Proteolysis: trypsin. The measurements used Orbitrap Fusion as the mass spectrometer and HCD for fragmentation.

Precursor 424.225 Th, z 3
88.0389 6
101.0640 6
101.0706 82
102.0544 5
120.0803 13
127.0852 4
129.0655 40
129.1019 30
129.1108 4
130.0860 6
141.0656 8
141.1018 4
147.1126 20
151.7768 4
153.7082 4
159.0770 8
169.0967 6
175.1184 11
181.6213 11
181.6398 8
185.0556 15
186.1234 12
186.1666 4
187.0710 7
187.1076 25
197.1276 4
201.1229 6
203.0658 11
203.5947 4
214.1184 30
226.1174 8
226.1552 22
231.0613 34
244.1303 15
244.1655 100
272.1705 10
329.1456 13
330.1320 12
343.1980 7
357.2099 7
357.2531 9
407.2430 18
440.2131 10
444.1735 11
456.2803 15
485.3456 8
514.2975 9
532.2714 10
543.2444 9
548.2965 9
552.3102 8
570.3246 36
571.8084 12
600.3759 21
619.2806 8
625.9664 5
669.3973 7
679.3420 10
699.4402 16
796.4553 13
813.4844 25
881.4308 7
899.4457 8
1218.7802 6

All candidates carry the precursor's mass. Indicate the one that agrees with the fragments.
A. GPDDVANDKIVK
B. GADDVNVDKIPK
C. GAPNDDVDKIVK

Best fit: B
The b and y ion matches total 1 for A, 11 for B and 4 for C.

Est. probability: 0.99
Peak assignments: {"147.1126": "y1", "244.1655": "y2", "357.2531": "y3", "485.3456": "y4", "600.3759": "y5", "699.4402": "y6", "813.4844": "y7", "407.2430": "y7++", "514.2975": "y9++", "343.1980": "y9+++", "571.8084": "y10++", "129.0655": "b2", "129.1019": "y1-H2O", "130.0860": "y1-NH3", "226.1552": "y2-H2O", "796.4553": "y7-NH3", "101.0706": "a2", "159.0770": "internal AD-CO", "186.1234": "internal VN-CO", "187.0710": "internal AD", "203.0658": "internal DD-CO", "214.1184": "internal VN", "231.0613": "internal DD", "244.1303": "internal DK", "329.1456": "internal DVN", "330.1320": "internal DDV", "444.1735": "internal DDVN", "456.2803": "internal VDKI", "88.0389": "Imm-D"}